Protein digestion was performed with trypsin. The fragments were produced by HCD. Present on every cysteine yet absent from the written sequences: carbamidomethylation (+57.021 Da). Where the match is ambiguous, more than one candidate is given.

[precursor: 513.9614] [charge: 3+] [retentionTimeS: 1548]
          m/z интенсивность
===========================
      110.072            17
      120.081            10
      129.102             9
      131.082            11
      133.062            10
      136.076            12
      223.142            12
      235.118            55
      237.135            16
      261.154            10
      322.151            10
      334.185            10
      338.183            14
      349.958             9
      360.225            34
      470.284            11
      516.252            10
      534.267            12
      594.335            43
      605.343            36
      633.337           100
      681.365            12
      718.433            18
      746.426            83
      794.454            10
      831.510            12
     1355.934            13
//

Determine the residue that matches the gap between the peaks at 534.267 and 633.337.
gap=99.070; residue=valine (V); residue mass=99.068

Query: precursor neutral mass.
It comes to 1538.862 Da, via (m/z − 1.00728) × 3.

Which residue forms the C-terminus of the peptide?
K, lysine.

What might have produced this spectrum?
ERFTVLISPHVNK, 99%

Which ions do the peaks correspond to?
{"110.072": "Imm-H", "120.081": "Imm-F", "129.102": "y1-H2O", "131.082": "y2++", "235.118": "internal-PH", "237.135": "internal-HV", "261.154": "y2", "322.151": "internal-SPH", "334.185": "internal-PHV", "360.225": "y3", "516.252": "b4-H2O", "534.267": "b4", "594.335": "y5", "605.343": "a5", "633.337": "b5", "681.365": "y6", "746.426": "b6", "794.454": "y7"}